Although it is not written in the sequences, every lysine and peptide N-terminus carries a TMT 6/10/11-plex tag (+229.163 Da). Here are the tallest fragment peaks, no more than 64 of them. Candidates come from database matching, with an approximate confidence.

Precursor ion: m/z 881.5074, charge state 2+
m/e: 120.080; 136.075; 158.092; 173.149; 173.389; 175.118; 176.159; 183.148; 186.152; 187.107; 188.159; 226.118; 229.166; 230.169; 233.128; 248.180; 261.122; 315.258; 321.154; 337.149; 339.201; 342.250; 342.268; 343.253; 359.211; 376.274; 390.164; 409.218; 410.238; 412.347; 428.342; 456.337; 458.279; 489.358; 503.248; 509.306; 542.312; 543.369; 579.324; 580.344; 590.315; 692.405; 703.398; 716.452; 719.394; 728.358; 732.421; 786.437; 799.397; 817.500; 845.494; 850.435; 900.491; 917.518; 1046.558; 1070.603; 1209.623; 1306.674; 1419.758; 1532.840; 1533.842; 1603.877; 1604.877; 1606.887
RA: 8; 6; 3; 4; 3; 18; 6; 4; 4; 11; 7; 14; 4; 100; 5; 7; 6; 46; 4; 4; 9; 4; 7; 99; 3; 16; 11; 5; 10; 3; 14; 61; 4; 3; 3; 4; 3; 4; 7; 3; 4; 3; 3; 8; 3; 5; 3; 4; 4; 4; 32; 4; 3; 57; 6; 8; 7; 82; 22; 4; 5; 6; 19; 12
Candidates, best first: {"LLPYEPQIAVAYR": "99%"}
Modified residues: only the fixed ones
Mass error: -1.4 ppm
Share of listed intensity explained: 79%
Bonds covered: 9 of 12
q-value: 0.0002
Residues whose order the peaks leave open: P6-Q7, A9-V10, A11-Y12
Assignments:
* 136.075 = Imm-Y
* 158.092 = y1-17
* 175.118 = y1
* 226.118 = int. PQ
* 230.169 = whole tag
* 233.128 = int. PY-28
* 261.122 = int. PY
* 315.258 = a1
* 321.154 = y2-17
* 339.201 = int. PQI
* 343.253 = b1
* 390.164 = int. PYE
* 409.218 = y3
* 410.238 = int. PQIA
* 428.342 = a2
* 456.337 = b2
* 503.248 = int. LPYE
* 509.306 = int. PQIAV
* 579.324 = y5
* 580.344 = int. PQIAVA
* 692.405 = y6
* 716.452 = b4
* 728.358 = int. PYEPQI
* 817.500 = a5
* 845.494 = b5
* 900.491 = y8-17
* 917.518 = y8
* 1046.558 = y9
* 1070.603 = b7
* 1209.623 = y10
* 1306.674 = y11
* 1419.758 = y12

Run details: Species: Drosophila melanogaster. Experimental condition: run type: fraction series; strain: w1118; material: thorax (skeletal muscle), male; mixed conditions: age 1 week and 8 weeks; fraction: 5. Proteolytic enzyme: trypsin. The peptide ions were fragmented by HCD; the mass spectrometer was Orbitrap Fusion.